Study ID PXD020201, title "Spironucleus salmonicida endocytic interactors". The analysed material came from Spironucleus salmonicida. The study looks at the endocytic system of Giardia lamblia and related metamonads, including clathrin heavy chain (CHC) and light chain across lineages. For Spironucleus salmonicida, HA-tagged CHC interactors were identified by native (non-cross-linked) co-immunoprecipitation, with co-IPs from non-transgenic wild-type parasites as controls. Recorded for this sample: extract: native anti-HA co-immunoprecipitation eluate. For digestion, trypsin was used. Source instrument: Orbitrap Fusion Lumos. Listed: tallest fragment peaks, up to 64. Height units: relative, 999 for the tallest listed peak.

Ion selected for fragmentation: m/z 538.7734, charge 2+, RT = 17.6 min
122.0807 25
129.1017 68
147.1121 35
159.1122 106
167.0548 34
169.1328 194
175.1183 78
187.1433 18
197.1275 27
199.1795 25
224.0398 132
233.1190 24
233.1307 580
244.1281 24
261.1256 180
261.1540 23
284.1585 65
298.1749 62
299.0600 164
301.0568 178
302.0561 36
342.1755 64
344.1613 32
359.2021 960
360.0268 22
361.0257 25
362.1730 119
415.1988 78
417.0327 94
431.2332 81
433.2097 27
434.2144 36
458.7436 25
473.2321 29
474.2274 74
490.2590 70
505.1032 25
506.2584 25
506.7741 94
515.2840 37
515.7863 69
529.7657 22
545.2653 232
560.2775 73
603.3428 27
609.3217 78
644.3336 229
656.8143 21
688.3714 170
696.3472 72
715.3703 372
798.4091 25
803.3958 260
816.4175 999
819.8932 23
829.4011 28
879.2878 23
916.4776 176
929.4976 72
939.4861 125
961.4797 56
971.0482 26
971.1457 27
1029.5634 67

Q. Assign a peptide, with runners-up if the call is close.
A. M(+15.99)ITAVADPSR
Match probability: 99%

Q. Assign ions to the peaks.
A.
m/z 175.1183: y1
m/z 197.1275: b2-CH4SO
m/z 233.1307: a2
m/z 261.1256: b2
m/z 298.1749: b3-CH4SO
m/z 342.1755: y3-NH3
m/z 344.1613: b3-H2O
m/z 359.2021: y3
m/z 362.1730: b3
m/z 415.1988: b4-H2O
m/z 433.2097: b4
m/z 474.2274: y4
m/z 506.7741: precursor-CH4SO 2+
m/z 529.7657: precursor-H2O 2+
m/z 545.2653: y5
m/z 644.3336: y6
m/z 715.3703: y7
m/z 798.4091: y8-H2O
m/z 816.4175: y8
m/z 929.4976: y9

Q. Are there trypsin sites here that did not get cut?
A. No, none.

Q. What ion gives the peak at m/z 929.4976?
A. mz=929.4976; ion=y9; description=the last 9 residues (ITAVADPSR), charge 1+